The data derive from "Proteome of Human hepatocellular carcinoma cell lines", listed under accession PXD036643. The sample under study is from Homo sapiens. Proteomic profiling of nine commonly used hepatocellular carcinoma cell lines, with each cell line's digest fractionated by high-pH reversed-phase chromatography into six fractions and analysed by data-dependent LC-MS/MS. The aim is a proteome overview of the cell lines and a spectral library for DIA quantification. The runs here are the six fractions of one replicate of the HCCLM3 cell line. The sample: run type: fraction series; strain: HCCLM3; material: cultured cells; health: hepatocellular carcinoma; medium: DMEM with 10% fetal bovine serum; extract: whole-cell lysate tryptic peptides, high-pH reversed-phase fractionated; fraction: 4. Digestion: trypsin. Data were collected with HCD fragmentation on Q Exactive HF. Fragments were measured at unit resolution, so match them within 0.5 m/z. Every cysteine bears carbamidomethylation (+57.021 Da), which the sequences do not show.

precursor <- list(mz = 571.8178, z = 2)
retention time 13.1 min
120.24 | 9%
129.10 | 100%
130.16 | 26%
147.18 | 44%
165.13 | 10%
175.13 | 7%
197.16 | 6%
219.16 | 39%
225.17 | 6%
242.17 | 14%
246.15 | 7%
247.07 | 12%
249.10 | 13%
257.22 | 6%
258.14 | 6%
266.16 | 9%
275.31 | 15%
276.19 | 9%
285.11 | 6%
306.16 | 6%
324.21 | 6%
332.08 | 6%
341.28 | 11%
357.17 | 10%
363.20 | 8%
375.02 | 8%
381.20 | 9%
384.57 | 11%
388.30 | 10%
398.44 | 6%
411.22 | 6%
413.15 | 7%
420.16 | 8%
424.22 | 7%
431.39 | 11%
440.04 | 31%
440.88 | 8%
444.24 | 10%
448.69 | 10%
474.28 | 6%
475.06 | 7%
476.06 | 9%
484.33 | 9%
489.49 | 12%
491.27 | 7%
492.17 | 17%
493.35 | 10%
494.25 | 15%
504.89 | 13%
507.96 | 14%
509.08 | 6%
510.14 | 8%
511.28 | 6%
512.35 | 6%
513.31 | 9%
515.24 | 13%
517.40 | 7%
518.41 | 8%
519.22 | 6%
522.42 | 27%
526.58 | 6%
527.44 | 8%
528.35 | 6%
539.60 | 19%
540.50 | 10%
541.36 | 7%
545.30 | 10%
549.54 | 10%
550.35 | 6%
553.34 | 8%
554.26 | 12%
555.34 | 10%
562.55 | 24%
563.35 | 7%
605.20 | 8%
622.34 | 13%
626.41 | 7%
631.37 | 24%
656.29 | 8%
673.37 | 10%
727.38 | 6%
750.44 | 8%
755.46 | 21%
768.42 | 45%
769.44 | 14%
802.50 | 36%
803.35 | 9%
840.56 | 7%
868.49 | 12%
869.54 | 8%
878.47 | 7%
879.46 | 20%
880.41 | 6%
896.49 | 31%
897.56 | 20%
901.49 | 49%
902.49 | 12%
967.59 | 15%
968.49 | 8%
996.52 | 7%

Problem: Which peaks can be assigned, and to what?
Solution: 147.18 [y1 +K]; 275.31 [y2 +K]; 388.30 [y3 +L]; 517.40 [y4 +E]; 631.37 [y5 +N]; 768.42 [y6 +H]; 896.49 [y7 +Q]; 522.42 [y8²⁺ +F]; 247.07 [b2 +VF]; 512.35 [b4 +QH]; 626.41 [b5 +N]; 755.46 [b6 +E]; 868.49 [b7 +L]; 996.52 [b8 +K]; 129.10 [y1-H2O]; 257.22 [y2-H2O]; 750.44 [y6-H2O]; 878.47 [y7-H2O]; 879.46 [y7-NH3]; 357.17 [b3-H2O]; 494.25 [b4-H2O]; 219.16 [a2]; 484.33 [a4]; 727.38 [a6]; 120.24 [Imm-F]; 769.44 [y6 iso1]; 869.54 [b7 iso1]; 880.41 [y7-NH3 iso1]; 897.56 [y7 iso1]

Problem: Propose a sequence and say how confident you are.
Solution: VFQHNELKK
Confidence in the match: 99%
Next best: none found

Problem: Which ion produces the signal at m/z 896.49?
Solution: Assignment for m/z 896.49: y7, i.e. the last 7 residues (QHNELKK), charge 1+.

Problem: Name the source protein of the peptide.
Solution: Abnormal spindle-like microcephaly-associated protein (ASPM, Q8IZT6), residues 2596 to 2604.